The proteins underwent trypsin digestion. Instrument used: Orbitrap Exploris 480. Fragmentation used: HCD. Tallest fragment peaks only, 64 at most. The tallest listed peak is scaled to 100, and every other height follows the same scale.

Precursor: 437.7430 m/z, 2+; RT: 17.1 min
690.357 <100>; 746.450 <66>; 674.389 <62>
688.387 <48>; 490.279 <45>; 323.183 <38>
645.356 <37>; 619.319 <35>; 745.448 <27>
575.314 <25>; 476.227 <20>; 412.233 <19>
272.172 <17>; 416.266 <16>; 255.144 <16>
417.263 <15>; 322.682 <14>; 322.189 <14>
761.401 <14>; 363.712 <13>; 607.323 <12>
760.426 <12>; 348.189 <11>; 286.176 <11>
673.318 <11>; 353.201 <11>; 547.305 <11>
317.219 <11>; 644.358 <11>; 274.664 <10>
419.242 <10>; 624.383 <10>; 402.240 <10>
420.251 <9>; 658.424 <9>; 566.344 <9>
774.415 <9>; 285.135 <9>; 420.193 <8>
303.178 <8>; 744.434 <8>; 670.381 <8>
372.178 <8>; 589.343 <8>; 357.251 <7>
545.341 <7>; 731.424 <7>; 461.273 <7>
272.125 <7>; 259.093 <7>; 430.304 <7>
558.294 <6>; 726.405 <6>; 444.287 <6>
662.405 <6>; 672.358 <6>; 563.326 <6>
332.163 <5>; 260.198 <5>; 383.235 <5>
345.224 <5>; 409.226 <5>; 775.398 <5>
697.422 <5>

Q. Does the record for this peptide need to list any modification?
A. No reportable modification.

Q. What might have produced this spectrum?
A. ALAEAFPR
Reliability: very high
Alternatives: none in contention

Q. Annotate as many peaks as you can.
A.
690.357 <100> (y6); 746.450 <66> (unknown); 674.389 <62> (unknown)
688.387 <48> (unknown); 490.279 <45> (y4); 323.183 <38> (unknown)
645.356 <37> (unknown); 619.319 <35> (y5); 745.448 <27> (unknown)
575.314 <25> (unknown); 476.227 <20> (unknown); 412.233 <19> (unknown)
272.172 <17> (y2); 416.266 <16> (unknown); 255.144 <16> (y2-NH3)
417.263 <15> (unknown); 322.682 <14> (unknown); 322.189 <14> (unknown)
761.401 <14> (unknown); 363.712 <13> (unknown); 607.323 <12> (unknown)
760.426 <12> (unknown); 348.189 <11> (unknown); 286.176 <11> (unknown)
673.318 <11> (unknown); 353.201 <11> (unknown); 547.305 <11> (unknown)
317.219 <11> (unknown); 644.358 <11> (unknown); 274.664 <10> (unknown)
419.242 <10> (y3); 624.383 <10> (unknown); 402.240 <10> (unknown)
420.251 <9> (unknown); 658.424 <9> (unknown); 566.344 <9> (unknown)
774.415 <9> (unknown); 285.135 <9> (unknown); 420.193 <8> (unknown)
303.178 <8> (unknown); 744.434 <8> (unknown); 670.381 <8> (unknown)
372.178 <8> (unknown); 589.343 <8> (unknown); 357.251 <7> (unknown)
545.341 <7> (unknown); 731.424 <7> (unknown); 461.273 <7> (unknown)
272.125 <7> (int(AEA)); 259.093 <7> (unknown); 430.304 <7> (unknown)
558.294 <6> (unknown); 726.405 <6> (unknown); 444.287 <6> (unknown)
662.405 <6> (unknown); 672.358 <6> (unknown); 563.326 <6> (unknown)
332.163 <5> (unknown); 260.198 <5> (unknown); 383.235 <5> (unknown)
345.224 <5> (unknown); 409.226 <5> (unknown); 775.398 <5> (unknown)
697.422 <5> (unknown)